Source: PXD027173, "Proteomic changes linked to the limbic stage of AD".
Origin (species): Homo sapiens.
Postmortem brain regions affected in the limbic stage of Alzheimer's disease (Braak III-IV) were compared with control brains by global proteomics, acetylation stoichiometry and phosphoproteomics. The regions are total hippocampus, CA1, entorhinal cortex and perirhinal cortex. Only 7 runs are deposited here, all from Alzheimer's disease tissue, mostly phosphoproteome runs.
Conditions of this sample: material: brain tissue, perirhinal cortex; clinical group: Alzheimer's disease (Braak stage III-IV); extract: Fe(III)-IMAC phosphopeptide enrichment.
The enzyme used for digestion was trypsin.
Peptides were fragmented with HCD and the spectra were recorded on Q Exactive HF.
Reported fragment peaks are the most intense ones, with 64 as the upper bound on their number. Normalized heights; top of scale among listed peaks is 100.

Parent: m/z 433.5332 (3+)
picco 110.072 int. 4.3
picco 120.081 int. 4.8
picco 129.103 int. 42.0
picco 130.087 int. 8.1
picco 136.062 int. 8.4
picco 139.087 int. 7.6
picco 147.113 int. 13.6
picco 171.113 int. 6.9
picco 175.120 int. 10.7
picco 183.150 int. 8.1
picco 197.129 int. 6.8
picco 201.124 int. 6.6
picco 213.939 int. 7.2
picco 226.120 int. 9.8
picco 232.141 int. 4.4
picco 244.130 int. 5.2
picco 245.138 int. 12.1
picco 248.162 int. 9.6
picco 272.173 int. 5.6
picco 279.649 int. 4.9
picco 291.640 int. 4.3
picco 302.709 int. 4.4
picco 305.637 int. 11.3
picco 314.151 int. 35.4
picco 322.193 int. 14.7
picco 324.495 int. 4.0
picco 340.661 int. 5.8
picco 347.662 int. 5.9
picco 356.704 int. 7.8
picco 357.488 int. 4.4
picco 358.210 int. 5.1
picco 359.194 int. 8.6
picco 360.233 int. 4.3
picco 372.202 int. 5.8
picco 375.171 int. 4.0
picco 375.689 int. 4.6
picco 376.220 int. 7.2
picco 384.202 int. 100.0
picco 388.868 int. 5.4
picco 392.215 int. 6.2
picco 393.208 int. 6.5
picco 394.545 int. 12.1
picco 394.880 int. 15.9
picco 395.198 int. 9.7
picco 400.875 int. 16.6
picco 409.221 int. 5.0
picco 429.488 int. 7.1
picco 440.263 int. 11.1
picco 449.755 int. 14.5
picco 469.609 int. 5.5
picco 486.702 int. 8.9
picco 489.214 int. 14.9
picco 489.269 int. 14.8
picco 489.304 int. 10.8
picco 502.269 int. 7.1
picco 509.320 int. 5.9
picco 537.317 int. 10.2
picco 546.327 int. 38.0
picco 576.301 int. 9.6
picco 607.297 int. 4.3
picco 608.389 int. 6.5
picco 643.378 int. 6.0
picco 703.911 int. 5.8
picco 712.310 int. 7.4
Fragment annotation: 147.113 = y1 +K | 248.162 = y2 +T | 376.220 = y3 +Q | 489.304 = y4 +L | 546.327 = y5 +G | 643.378 = y6 +P | 322.193 = y6²⁺ | 244.130 = b2 +DK | 375.171 = b3 +M | 489.214 = b4 +N | 129.103 = y1-H2O | 130.087 = y1-NH3 | 358.210 = y3-H2O | 359.194 = y3-NH3 | 356.704 = y7-H3PO4²⁺ | 226.120 = b2-H2O | 712.310 = b7-H3PO4 | 400.875 = parent-H3PO4³⁺
Best hit: DKMNS[+79.9663]PGLQTK
Confidence in the match: firm
Error: +3.1 ppm
Explained intensity: 33%
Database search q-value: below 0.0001
Protein match: Citron Rho-interacting kinase (CIT, O14578)
Taxon: Homo sapiens
Observed mass: 1297.578 Da
Residues the ladder does not order: D1-K2